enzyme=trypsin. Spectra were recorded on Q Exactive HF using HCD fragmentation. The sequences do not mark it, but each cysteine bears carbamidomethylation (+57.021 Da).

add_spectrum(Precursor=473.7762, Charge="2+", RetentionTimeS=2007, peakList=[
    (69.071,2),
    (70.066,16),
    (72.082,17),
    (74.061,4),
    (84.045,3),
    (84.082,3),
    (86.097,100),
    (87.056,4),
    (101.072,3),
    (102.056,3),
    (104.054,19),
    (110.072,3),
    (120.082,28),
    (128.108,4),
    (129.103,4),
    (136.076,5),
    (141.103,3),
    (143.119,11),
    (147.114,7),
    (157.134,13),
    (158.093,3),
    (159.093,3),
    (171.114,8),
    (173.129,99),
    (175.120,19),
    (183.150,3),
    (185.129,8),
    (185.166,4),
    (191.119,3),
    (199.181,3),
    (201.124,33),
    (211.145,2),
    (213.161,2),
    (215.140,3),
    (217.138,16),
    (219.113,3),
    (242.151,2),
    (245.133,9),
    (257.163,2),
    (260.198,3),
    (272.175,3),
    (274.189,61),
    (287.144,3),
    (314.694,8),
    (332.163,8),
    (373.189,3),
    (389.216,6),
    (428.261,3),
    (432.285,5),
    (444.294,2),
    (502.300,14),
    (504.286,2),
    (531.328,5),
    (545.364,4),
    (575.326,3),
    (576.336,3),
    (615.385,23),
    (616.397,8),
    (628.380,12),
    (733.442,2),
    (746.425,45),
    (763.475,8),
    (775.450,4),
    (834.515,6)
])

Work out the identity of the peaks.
{"86.10": "imm L/I", "173.13": "a2", "274.19": "y2", "746.43": "y6", "201.12": "b2", "615.39": "y5", "175.12": "y1", "104.05": "imm M", "72.08": "imm V", "217.14": "int. IM-CO", "502.30": "y4", "245.13": "int. IM", "332.16": "b3", "389.22": "y3", "158.09": "y1-NH3", "257.16": "y2-NH3"}

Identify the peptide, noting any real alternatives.
SIMLIDVR (very strong)

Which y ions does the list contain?
y1, y2, y3, y4, y5 and y6.

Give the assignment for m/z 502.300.
The peak at m/z 502.300 comes from y4, that is, the last 4 residues (IDVR), charge 1+.

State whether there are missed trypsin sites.
There are none.

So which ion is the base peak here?
m/z 86.097 is labelled imm L/I, which refers to the immonium ion of leucine or isoleucine.